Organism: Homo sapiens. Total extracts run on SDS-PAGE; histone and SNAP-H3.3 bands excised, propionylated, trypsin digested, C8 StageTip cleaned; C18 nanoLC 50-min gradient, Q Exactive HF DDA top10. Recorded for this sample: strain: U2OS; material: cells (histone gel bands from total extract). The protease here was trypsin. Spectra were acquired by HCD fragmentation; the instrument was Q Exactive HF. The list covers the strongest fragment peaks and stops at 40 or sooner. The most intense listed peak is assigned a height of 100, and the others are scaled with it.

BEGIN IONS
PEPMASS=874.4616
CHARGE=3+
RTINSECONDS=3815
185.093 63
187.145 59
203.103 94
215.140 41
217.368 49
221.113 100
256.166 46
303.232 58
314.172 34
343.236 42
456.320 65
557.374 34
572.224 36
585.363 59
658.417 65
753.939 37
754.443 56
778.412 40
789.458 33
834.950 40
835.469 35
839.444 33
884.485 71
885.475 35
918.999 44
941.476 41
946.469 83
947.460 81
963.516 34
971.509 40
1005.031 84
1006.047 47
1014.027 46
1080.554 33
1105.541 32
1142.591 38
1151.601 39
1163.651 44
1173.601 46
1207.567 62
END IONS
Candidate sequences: {"TLKLTTPTYGDLNHLVSATMSGVTT": "90%"}
PTMs: none
Formula: C114H189N29O39S
Mass error: +8.1 ppm
Intensity explained: 49%
Backbone bonds with an ion: 12 of 24
Precursor neutral mass: 2620.363 Da
Termini: one end was not made by the enzyme
Order not shown by the fragments: T1-L2, P7-H14, S17-A18, M20-G22
Peak identities: 187.145 (a2); 203.103 (y2-H2O); 215.140 (b2); 221.113 (y2); 343.236 (b3); 456.320 (b4); 557.374 (b5); 658.417 (b6); 778.412 (b14 2+); 834.950 (b15 2+); 884.485 (b16 2+); 918.999 (b17-H2O 2+); 963.516 (b18 2+); 1005.031 (b19-H2O 2+); 1014.027 (b19 2+); 1142.591 (b22-H2O 2+); 1151.601 (b22 2+); 1173.601 (b11-H2O)